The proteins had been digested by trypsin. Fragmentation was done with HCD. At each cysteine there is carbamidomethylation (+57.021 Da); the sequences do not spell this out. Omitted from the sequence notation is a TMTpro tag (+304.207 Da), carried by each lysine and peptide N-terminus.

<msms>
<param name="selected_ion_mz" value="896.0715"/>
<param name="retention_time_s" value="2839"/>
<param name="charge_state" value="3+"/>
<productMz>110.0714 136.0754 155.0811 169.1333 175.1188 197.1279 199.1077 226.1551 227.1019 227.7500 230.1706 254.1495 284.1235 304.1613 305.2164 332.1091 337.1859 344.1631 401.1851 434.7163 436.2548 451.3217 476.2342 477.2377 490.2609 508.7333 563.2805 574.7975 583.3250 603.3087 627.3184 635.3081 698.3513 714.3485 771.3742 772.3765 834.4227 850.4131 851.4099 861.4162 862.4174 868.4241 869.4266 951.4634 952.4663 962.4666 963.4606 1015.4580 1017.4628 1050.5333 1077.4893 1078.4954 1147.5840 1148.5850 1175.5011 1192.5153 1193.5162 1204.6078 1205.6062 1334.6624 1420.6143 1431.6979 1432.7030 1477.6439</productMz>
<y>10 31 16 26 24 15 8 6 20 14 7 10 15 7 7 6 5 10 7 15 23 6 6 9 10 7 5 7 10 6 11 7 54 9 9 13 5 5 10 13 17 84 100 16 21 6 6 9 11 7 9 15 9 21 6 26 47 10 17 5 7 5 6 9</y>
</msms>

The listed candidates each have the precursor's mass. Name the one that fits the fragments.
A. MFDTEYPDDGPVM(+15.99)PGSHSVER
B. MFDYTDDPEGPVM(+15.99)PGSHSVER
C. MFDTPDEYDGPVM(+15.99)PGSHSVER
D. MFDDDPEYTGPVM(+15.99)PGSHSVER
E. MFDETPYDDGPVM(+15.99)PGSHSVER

Chosen: B (MFDYTDDPEGPVM(+15.99)PGSHSVER).

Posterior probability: 99%
Fragment assignments: 868.4241 (y8), 698.3513 (b3), 136.0754 (imm(Y)), 1192.5153 (b7), 175.1188 (y1), 436.2548 (b1), 951.4634 (y9-CH4SO), 284.1235 (internal-PEG), 434.7163 (y8^2), 861.4162 (b4), 627.3184 (y5), 851.4099 (y8-NH3), 1204.6078 (y12-CH4SO), 490.2609 (y4), 583.3250 (b2), 110.0714 (imm(H)), 254.1495 (internal-GPV), 344.1631 (internal-PVM(+15.99)), 1077.4893 (b6), 714.3485 (y6), 1015.4580 (y9), 1147.5840 (y11-CH4SO), 771.3742 (y7), 305.2164 (cleaved tag), 1050.5333 (y10-CH4SO), 304.1613 (y2), 401.1851 (internal-GPVM(+15.99)), 332.1091 (internal-TDD), 962.4666 (b5), 850.4131 (y8-H2O)